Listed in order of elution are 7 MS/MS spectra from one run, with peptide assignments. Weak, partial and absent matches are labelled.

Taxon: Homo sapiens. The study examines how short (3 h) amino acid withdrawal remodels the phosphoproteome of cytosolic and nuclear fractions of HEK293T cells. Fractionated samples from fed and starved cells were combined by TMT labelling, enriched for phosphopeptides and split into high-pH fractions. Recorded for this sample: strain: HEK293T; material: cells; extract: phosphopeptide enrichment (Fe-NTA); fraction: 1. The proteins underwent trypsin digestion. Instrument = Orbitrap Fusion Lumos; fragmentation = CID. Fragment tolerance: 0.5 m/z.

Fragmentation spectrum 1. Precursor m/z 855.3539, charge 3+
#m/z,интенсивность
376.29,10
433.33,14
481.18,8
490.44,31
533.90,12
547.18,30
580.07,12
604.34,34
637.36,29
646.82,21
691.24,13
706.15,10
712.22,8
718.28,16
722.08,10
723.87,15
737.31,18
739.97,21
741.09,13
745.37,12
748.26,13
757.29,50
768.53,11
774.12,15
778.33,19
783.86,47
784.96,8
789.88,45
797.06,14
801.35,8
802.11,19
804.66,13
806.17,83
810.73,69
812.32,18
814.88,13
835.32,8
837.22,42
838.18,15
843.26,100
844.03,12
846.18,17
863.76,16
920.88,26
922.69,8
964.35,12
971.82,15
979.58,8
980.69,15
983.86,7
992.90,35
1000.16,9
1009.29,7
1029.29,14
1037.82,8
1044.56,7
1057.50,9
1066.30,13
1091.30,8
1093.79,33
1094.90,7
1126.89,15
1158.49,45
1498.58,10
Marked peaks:
| m/z | ion |
|---|---|
| 376.29 | y_1 +K[TMT6plex] |
| 433.33 | y_2 +G |
| 490.44 | y_3 +G |
| 547.18 | y_4 +G |
| 604.34 | y_5 +G |
| 691.24 | y_6 +S |
| 748.26 | y_7 +G |
| 835.32 | y_8 +S |
| 533.90 | y_11(2+) +SSG |
| 646.82 | y_13(2+) +PE |
| 737.31 | y_14(2+) +T[Phospho] |
| 863.76 | y_16(2+) +PR |
| 920.88 | y_17(2+) +N |
| 964.35 | y_18(2+) +S |
| 992.90 | y_19(2+) +G |
| 774.12 | y_22(3+) +S[Phospho]PA |
| 580.07 | b_5 |
| 1091.30 | b_10 |
| 1498.58 | b_13 +T[Phospho]PE |
| 980.69 | b_19(2+) |
| 1009.29 | b_20(2+) +G |
| 1037.82 | b_21(2+) +G |
| 983.86 | y_19-H2O(2+) |
| 706.15 | b_7-H2O |
| 971.82 | b_19-H2O(2+) |
| 1057.50 | b_22-H2O(2+) |
| 837.22 | b_15(2+) or b_9-H3PO4 |
| 1066.30 | b_22(2+) or y_11 |
Ranked matches: {"[Acetyl]-SDS[Phospho]PAGSNPRT[Phospho]PESSGSGSGGGGK[TMT6plex]": "80%", "[Acetyl]-SDS[Phospho]PAGSNPRTPESS[Phospho]GSGSGGGGK[TMT6plex]": "5%", "another sequence or form": "15%"}
The fragments leave the site open.
Protein: Zinc finger protein 703 (ZNF703, Q9H7S9)
Precursor neutral mass: 2563.040 Da

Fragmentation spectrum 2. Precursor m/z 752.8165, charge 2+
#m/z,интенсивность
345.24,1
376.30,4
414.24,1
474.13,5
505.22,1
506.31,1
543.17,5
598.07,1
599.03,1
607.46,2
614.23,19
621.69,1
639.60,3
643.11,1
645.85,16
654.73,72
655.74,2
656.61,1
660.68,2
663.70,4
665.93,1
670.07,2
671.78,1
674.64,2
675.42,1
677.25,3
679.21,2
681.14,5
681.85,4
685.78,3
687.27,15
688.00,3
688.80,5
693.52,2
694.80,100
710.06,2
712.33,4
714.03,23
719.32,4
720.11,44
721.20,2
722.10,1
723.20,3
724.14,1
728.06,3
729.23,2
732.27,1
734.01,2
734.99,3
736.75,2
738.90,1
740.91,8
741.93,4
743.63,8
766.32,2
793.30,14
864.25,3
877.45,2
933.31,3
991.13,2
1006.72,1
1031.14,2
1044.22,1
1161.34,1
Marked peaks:
| m/z | ion |
|---|---|
| 793.30 | y_7 |
| 864.25 | y_8 +A |
| 474.13 | b_2 +[TMT6plex]-ED |
| 712.33 | b_4 +S[Phospho]A |
| 414.24 | y_4-H3PO4 |
| 933.31 | y_9-H3PO4 |
| 543.17 | b_3-H3PO4 |
| 614.23 | b_4-H3PO4 |
| 743.63 | p-H2O(2+) |
Ranked matches: {"[TMT6plex]-EDS[Phospho]APPSS[Phospho]VAR": "65%", "[TMT6plex]-EDS[Phospho]APPS[Phospho]SVAR": "25%"}
The fragments leave the site open.
Protein: GTP-binding protein 4 (GTPBP4, Q9BZE4)
Precursor neutral mass: 1503.618 Da

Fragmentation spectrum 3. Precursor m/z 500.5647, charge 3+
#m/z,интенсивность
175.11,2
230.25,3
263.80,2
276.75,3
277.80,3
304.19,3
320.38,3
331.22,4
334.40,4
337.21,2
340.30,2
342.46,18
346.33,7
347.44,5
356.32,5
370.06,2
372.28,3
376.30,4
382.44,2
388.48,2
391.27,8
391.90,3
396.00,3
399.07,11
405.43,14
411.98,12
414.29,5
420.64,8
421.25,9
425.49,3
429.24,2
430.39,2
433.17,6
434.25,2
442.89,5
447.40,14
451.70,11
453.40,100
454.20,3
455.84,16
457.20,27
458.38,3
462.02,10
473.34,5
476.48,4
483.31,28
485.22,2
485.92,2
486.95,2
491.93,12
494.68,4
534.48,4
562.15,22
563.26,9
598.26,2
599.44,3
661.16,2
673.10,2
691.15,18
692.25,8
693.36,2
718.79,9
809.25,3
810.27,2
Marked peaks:
| m/z | ion |
|---|---|
| 175.11 | y_1 +R |
| 304.19 | y_2 +E |
| 433.17 | y_3 +E |
| 562.15 | y_4 +E |
| 691.15 | y_5 +E |
| 451.70 | y_7(2+) +PL |
| 331.22 | b_1 +[TMT6plex]-T |
| 809.25 | b_5 |
| 405.43 | b_5(2+) |
| 598.26 | b_4-H3PO4 |
| 434.25 | y_3 13C |
| 563.26 | y_4 13C |
| 692.25 | y_5 13C |
Ranked matches: {"[TMT6plex]-TTS[Phospho]PLEEEER": "60%", "[TMT6plex]-TT[Phospho]SPLEEEER": "30%", "[TMT6plex]-T[Phospho]TSPLEEEER": "5%"}
The fragments leave the site open.
Protein: Apoptotic chromatin condensation inducer in the nucleus (ACIN1, Q9UKV3)
Precursor neutral mass: 1498.672 Da

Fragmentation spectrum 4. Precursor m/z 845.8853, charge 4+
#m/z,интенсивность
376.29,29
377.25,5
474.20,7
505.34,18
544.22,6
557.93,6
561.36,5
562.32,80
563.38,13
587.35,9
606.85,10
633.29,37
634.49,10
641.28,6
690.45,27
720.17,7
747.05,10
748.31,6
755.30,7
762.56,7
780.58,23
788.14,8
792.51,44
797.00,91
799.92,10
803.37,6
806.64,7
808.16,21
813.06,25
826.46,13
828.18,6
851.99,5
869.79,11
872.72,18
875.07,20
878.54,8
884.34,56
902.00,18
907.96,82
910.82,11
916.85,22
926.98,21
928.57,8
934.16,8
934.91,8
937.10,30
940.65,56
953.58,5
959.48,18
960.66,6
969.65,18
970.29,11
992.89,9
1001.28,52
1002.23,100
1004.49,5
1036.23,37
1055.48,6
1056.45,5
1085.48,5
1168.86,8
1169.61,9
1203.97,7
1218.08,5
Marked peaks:
| m/z | ion |
|---|---|
| 376.29 | y_1 +K[TMT6plex] |
| 505.34 | y_2 +E |
| 562.32 | y_3 +G |
| 633.29 | y_4 +A |
| 606.85 | y_9(2+) |
| 690.45 | y_10(2+) +S[Phospho] |
| 869.79 | y_13(2+) +TEE |
| 474.20 | b_2 +[TMT6plex]-ED |
| 587.35 | b_3 +L |
| 755.30 | b_5 +PA |
| 884.34 | b_6 +E |
| 1055.48 | b_8 +NG |
| 872.72 | b_12(2+) |
| 937.10 | b_13(2+) +E |
| 1001.28 | b_14(2+) +E |
| 544.22 | y_3-H2O |
| 557.93 | y_9-H3PO4(2+) |
| 641.28 | y_10-H3PO4(2+) |
| 1036.23 | b_15-H3PO4(2+) |
| 377.25 | y_1 13C |
| 563.38 | y_3 13C |
Ranked matches: {"[TMT6plex]-EDLPAENGETK[TMT6plex]TEES[Phospho]PAS[Phospho]DEAGEK[TMT6plex]": "95%"}
Elemental formula: C126[13C]12H223N30[15N]3O60P2
Backbone bonds with an ion: 14 of 23
Protein: Non-histone chromosomal protein HMG-14 (HMGN1, P05114)
Precursor neutral mass: 3379.512 Da

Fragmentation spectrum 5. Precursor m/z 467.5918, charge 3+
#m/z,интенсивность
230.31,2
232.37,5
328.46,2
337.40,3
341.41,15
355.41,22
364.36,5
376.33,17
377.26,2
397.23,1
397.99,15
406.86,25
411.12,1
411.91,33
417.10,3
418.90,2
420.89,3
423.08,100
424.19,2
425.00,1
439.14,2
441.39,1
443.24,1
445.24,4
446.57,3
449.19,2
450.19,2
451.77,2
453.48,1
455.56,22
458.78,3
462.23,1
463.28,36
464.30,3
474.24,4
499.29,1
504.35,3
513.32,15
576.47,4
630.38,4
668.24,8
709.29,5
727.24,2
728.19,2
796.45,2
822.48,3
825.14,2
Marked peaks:
| m/z | ion |
|---|---|
| 376.33 | y_1 +K[TMT6plex] |
| 463.28 | y_2 +S |
| 232.37 | y_2(2+) |
| 576.47 | y_3 +L |
| 337.40 | y_4(2+) +P |
| 474.24 | b_2 +[TMT6plex]-IM |
| 728.19 | b_4 +SS[Phospho] |
| 513.32 | b_7(2+) +PLS |
| 445.24 | y_2-H2O |
| 822.48 | y_5-H2O |
| 411.91 | y_5-H2O(2+) |
| 630.38 | b_4-H3PO4 |
| 364.36 | b_5-H3PO4(2+) |
| 504.35 | b_7-H2O(2+) |
| 455.56 | y_6-H2O(2+) or y_6-NH3(2+) |
| 377.26 | y_1 13C |
Ranked matches: {"[TMT6plex]-IMSS[Phospho]PLSK[TMT6plex]": "70%", "[TMT6plex]-IMS[Phospho]SPLSK[TMT6plex]": "15%", "[TMT6plex]-VMS[Phospho]TPLSK[TMT6plex]": "10%"}
Precursor neutral mass: 1399.754 Da

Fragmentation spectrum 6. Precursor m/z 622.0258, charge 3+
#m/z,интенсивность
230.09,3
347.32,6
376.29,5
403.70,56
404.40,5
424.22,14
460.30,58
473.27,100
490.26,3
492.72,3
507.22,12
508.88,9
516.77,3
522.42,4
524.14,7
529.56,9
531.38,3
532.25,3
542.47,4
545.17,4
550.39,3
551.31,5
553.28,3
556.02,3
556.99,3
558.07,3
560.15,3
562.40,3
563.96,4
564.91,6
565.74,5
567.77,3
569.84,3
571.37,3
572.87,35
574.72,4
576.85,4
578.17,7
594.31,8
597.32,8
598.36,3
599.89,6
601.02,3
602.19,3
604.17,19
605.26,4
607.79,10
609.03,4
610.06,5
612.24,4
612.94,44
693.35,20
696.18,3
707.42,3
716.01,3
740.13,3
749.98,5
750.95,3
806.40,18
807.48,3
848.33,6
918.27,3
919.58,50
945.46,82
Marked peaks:
| m/z | ion |
|---|---|
| 848.33 | y_8 |
| 945.46 | y_9 +P |
| 473.27 | y_9(2+) |
| 529.56 | y_10(2+) +I |
| 594.31 | b_4 |
| 693.35 | b_5 +V |
| 806.40 | b_6 +I |
| 403.70 | b_6(2+) |
| 919.58 | b_7 +I |
| 460.30 | b_7(2+) |
| 508.88 | b_8(2+) +P |
| 424.22 | y_9-H3PO4(2+) |
| 807.48 | b_6 13C |
Ranked matches: {"[TMT6plex]-VPPAVIIPPAAPLS[Phospho]GR": "90%"}
Elemental formula: C81[13C]4H144N20[15N]O23P
Backbone bonds with an ion: 5 of 15
Protein: Serine/threonine-protein kinase WNK1 (WNK1, Q9H4A3)
Precursor neutral mass: 1863.056 Da

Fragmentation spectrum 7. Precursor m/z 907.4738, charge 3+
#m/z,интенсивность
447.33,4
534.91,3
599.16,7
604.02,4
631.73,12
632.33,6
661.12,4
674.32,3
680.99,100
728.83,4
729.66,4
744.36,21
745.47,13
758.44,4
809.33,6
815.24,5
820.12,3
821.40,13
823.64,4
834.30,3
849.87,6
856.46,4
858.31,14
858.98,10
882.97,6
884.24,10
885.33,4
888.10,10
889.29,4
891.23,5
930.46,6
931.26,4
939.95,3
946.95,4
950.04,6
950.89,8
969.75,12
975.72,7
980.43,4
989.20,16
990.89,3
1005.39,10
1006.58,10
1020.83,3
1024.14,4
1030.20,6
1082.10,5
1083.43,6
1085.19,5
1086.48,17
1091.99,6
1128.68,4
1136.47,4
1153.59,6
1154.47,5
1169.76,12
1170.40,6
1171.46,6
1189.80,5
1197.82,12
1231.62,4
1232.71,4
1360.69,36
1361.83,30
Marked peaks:
| m/z | ion |
|---|---|
| 447.33 | y_2 +AK[TMT6plex] |
| 744.36 | y_5 +PSI |
| 858.31 | y_14(2+) |
| 1024.14 | y_17(2+) +FPS |
| 674.32 | b_4 |
| 821.40 | b_5 +F |
| 1005.39 | b_7 +PS |
| 1231.62 | b_9 +PE |
| 989.20 | b_16(2+) |
| 534.91 | y_9-H3PO4(2+) |
| 809.33 | y_14-H3PO4(2+) |
| 1091.99 | y_19-H3PO4(2+) |
| 939.95 | b_16-H3PO4(2+) |
| 680.99 | y_11(2+) or b_10(2+) |
| 1360.69 | y_11 or b_10 |
| 1232.71 | b_9 13C |
Ranked matches: {"[TMT6plex]-IPSFFPSPEEPPS[Phospho]PSAPSIAK[TMT6plex]": "70%", "[TMT6plex]-IPSFFPSPEEPPSPS[Phospho]APSIAK[TMT6plex]": "25%"}
The fragments leave the site open.
Protein: A-kinase anchor protein 13 (AKAP13, Q12802)
Precursor neutral mass: 2719.400 Da